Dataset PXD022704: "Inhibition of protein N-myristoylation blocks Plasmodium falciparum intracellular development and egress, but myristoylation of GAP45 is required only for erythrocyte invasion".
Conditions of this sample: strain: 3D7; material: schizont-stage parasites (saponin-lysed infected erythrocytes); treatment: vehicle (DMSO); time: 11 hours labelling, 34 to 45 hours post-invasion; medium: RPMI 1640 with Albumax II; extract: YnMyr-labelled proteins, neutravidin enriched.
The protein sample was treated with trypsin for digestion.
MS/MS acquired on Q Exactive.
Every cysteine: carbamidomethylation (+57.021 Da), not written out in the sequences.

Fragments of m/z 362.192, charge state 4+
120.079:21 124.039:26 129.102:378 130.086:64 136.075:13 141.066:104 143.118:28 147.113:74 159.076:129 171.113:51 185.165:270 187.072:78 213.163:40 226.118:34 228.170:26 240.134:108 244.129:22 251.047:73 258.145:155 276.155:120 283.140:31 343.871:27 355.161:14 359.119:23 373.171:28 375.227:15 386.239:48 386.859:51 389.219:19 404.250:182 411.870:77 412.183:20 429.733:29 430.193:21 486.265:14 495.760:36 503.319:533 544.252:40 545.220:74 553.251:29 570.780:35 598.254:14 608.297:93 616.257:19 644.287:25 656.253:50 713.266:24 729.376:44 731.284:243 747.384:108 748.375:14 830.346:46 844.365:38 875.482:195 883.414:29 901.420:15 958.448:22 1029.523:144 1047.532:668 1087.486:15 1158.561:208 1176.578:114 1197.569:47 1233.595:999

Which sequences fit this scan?
VLGEGDKEDVKEK [99%]

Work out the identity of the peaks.
y1-H2O 129.102 | y1-NH3 130.086 | int LG-CO 143.118 | y1 147.113 | int GE-CO 159.076 | int LG 171.113 | a2 185.165 | int GE 187.072 | b2 213.163 | int VK 228.170 | int DK 244.129 | y2-H2O 258.145 | y2 276.155 | int DKE-H2O 355.161 | int GEGD 359.119 | int DKE 373.171 | y3-H2O 386.239 | y3 404.250 | y11³⁺ 411.870 | y7-NH3²⁺ 429.733 | int EGDK 430.193 | y8²⁺ 495.760 | y4 503.319 | y11-H2O²⁺ 608.297 | y6-H2O 729.376 | y6 747.384 | y7 875.482 | y9-H2O 1029.523 | y9 1047.532 | y10-H2O 1158.561 | y10 1176.578 | y11 1233.595

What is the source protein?
Mature parasite-infected erythrocyte surface antigen (PF3D7_0500800, Q8I492), residues 504 to 516.